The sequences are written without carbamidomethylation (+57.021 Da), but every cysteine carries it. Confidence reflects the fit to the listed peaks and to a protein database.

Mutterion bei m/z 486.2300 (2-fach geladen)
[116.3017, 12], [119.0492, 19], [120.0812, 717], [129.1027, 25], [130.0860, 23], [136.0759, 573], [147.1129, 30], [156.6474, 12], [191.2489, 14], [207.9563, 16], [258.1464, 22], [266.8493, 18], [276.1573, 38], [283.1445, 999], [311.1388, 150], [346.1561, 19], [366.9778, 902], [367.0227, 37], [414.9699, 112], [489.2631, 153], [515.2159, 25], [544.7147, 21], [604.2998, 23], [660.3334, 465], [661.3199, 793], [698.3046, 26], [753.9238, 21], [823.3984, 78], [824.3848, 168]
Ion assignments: {"147.1129": "y1 +K", "276.1573": "y2 +E", "489.2631": "y4 +NV", "604.2998": "y5 +N[+0.9840]", "661.3199": "y6 +G", "824.3848": "y7 +Y", "311.1388": "b2 +FY", "129.1027": "y1-H2O", "130.0860": "y1-NH3", "258.1464": "y2-H2O", "283.1445": "a2", "120.0812": "imm. F", "136.0759": "imm. Y"}
Leading candidate: FYGN[+0.9840]NVEK
Conf.: strong
Competing matches: FYGNN[+0.9840]VEK (very weak)
Molecular formula: C44H62N10O15
Mass error: +6.0 ppm
Matched intensity: 67%
Backbone bonds with an ion: 6 of 7
Source protein: Sentrin-specific protease 6 (SENP6, Q9GZR1)
Location: 275-282

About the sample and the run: The biological source of the sample is Homo sapiens. Cleaved with trypsin. The peptide ions were fragmented by HCD.